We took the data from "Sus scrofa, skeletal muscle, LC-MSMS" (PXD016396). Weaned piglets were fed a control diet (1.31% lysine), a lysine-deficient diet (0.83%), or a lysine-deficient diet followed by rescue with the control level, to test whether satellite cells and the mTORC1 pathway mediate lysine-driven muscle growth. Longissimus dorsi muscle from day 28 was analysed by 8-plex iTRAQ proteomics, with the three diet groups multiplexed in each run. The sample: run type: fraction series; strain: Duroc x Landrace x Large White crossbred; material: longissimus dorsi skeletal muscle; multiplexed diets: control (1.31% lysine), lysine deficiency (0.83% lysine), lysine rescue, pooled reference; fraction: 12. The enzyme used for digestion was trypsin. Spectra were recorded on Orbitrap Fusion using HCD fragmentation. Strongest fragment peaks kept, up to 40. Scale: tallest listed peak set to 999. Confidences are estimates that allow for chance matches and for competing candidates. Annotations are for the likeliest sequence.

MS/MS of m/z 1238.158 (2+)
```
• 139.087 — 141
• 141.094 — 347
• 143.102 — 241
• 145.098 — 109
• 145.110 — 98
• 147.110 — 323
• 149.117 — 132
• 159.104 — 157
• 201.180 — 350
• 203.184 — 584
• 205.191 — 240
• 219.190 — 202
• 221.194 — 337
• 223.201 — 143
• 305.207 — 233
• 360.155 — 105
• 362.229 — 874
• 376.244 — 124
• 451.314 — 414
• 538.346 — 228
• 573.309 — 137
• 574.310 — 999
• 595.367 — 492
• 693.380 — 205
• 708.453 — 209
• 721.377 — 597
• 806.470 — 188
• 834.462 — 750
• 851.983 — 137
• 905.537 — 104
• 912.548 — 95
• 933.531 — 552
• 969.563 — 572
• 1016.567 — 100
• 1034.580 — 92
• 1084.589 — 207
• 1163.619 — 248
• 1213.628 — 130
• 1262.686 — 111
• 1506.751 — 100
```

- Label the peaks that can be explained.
  451.314 y1 +K[iTRAQ8plex]
538.346 y2 +S
595.367 y3 +G
708.453 y4 +L
912.548 y6 +GF
969.563 y7 +G
1084.589 y8 +N[Deamidated]
1213.628 y9 +E
362.229 b1 +[iTRAQ8plex]-G
574.310 b3 +PD
721.377 b4 +F
834.462 b5 +L
933.531 b6 +V
1034.580 b7 +T
1163.619 b8 +E
1262.686 b9 +V
1506.751 b11 +EN[Deamidated]
1016.567 b7-H2O
693.380 a4
806.470 a5
905.537 a6
360.155 int PDF

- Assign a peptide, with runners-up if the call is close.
  [iTRAQ8plex]-GPDFLVTEVEN[Deamidated]GGFLGSK[iTRAQ8plex] - 99%

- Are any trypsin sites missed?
  It has none.

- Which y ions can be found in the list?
  y1, y2, y3, y4, y6, y7, y8 and y9.